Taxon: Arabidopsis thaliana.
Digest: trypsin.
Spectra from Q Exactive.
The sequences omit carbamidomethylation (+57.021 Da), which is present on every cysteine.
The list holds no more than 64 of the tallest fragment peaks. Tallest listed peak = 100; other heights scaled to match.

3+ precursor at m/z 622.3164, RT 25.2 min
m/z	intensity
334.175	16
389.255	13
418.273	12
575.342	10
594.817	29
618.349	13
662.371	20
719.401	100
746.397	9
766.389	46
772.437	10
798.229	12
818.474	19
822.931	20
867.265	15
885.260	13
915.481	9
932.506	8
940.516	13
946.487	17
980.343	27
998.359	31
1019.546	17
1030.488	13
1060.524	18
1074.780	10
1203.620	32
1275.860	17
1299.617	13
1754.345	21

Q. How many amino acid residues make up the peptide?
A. Residue count: 17.

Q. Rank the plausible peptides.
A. GYLVDEKNAEQAEALSK (prob. 99%)

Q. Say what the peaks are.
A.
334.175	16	b3
389.255	13	n/a
418.273	12	y4
575.342	10	n/a
594.817	29	y11 2+
618.349	13	y6
662.371	20	n/a
719.401	100	n/a
746.397	9	y7
766.389	46	y14 2+
772.437	10	n/a
798.229	12	n/a
818.474	19	n/a
822.931	20	y15 2+
867.265	15	n/a
885.260	13	n/a
915.481	9	n/a
932.506	8	n/a
940.516	13	n/a
946.487	17	y9
980.343	27	n/a
998.359	31	n/a
1019.546	17	n/a
1030.488	13	n/a
1060.524	18	y10
1074.780	10	n/a
1203.620	32	n/a
1275.860	17	n/a
1299.617	13	n/a
1754.345	21	n/a

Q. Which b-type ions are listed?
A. b3.

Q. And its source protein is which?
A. Glucose-6-phosphate 1-dehydrogenase 6, cytoplasmic (G6PD6, Q9FJI5), residues 87 to 103; number of other genes with the same peptide: 1.

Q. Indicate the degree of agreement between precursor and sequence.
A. Calc. m/z 622.3144, error +3.2 ppm.